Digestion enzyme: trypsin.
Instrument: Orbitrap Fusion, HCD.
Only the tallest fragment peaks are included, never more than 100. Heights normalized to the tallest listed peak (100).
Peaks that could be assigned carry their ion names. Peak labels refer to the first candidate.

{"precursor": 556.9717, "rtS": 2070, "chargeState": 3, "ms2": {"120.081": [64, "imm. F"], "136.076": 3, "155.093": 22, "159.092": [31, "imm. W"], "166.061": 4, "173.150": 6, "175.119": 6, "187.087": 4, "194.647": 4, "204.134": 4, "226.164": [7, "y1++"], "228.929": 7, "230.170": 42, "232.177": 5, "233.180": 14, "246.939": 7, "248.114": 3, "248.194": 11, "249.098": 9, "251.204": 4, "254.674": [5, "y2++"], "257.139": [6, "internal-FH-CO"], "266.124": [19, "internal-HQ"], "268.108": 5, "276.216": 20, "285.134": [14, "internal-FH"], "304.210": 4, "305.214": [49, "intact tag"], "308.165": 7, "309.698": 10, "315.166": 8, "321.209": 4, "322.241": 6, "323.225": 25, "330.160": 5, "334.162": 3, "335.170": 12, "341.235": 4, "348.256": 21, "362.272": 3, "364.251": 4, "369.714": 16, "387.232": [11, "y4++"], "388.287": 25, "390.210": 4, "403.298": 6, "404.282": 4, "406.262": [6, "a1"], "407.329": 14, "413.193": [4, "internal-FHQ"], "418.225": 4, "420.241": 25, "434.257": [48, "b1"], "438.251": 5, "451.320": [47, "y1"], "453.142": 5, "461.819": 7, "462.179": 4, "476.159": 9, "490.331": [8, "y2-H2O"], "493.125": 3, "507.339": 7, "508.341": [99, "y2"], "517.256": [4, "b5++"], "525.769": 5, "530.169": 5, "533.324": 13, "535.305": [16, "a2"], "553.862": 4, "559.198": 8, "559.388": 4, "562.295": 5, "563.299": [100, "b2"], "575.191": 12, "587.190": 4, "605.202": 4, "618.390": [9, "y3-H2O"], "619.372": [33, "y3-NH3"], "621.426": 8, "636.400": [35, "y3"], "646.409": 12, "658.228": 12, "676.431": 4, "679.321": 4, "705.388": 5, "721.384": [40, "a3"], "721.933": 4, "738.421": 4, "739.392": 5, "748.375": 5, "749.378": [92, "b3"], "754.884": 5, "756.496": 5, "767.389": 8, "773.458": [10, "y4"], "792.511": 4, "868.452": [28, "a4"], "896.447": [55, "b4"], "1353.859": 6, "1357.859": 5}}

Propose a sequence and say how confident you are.
1. (+304.21)-EEWFHQGK(+304.21) (confidence 99%)

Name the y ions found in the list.
y1, y2, y3 and y4.

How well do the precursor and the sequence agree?
theoretical_mz=556.9712; error=+0.9 ppm.